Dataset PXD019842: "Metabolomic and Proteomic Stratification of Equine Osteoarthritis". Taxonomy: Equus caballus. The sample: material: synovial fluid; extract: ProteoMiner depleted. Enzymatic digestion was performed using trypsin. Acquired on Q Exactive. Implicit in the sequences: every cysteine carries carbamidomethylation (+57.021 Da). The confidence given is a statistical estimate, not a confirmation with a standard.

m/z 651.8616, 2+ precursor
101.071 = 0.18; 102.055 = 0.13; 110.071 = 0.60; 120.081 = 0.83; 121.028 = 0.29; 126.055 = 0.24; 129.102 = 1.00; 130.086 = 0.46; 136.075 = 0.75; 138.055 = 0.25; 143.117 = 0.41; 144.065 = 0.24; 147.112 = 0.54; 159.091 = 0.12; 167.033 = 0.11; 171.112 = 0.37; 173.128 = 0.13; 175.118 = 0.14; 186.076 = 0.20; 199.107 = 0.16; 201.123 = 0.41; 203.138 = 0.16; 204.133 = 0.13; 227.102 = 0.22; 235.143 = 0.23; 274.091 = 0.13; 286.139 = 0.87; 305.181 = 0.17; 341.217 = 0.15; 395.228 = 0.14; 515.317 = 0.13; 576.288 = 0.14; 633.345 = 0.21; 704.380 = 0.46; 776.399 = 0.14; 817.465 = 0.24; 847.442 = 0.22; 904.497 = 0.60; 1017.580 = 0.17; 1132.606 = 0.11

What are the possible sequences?
VADISLASWGRK
ID confidence: very strong, 99%

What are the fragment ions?
129.102 = y1-18, 130.086 = y1-17, 143.117 = a2, 147.112 = y1, 159.091 = W immonium, 171.112 = b2, 286.139 = b3, 633.345 = y5, 704.380 = y6, 817.465 = y7, 904.497 = y8, 1017.580 = y9, 1132.606 = y10

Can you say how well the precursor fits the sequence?
The theoretical m/z is 651.8619, which gives an error of -0.4 ppm.

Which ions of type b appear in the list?
b2 and b3.